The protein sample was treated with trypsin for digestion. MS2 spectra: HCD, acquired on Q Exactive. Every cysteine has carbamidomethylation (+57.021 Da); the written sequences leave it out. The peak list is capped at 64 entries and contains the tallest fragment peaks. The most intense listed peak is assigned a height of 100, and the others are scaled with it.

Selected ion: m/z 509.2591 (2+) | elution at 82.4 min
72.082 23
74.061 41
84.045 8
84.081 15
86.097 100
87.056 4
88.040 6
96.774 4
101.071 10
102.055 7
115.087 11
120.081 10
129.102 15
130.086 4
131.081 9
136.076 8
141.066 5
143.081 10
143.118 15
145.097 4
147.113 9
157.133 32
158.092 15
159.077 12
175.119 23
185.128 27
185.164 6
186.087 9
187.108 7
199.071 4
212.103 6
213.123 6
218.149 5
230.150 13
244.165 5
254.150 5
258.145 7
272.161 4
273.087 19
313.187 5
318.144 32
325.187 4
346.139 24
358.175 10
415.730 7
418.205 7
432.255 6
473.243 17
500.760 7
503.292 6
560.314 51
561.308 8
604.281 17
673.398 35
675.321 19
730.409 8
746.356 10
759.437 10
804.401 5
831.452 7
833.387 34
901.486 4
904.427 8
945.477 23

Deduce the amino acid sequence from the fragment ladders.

The neutral mass calculated from the precursor m/z 509.2591 and charge 2+ is 1016.504 Da.

y fragments, read from the C-terminus, starting with one water and one proton (19.018):
y1 175.119: +156.101 = R
y3 418.205: +243.086 = a gap that may be D + Q, or E + N, or G + W (this step gives no order)
y4 604.281: +186.076 = W
y5 675.321: +71.040 = A
y6 746.356: +71.035 = A
y7 833.387: +87.031 = S
y8 904.427: +71.040 = A
Taking the last y ion from MH+ leaves 113.08 = L/I

With a proton (1.007) as the starting point, the b ladder from the N-terminus reads:
b2 185.128: +184.121 = a gap that may be A + L/I (this step gives no order)
b3 272.161: +87.033 = S

What the steps support is LASAAW[gap 243.086]R; they leave the rest open. Each L may be isoleucine.

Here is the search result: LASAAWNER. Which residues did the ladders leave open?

243.086 Da is NE, whose residues add up to 243.086.
Whole peptide: calculated 1016.504 Da, measured 1016.504.

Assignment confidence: 0.99
Explained peaks:
| m/z | ion |
|---|---|
| 175.119 | y1+ |
| 418.205 | y3+ |
| 604.281 | y4+ |
| 675.321 | y5+ |
| 746.356 | y6+ |
| 833.387 | y7+ |
| 904.427 | y8+ |
| 185.128 | b2+ |
| 272.161 | b3+ |
| 158.092 | y1-NH3+ |
| 254.150 | b3-H2O+ |
| 325.187 | b4-H2O+ |
| 157.133 | a2+ |
| 244.165 | a3+ |
| 84.045 | immonium E-H2O |
| 86.097 | immonium L/I |
| 87.056 | immonium N |
| 102.055 | immonium E |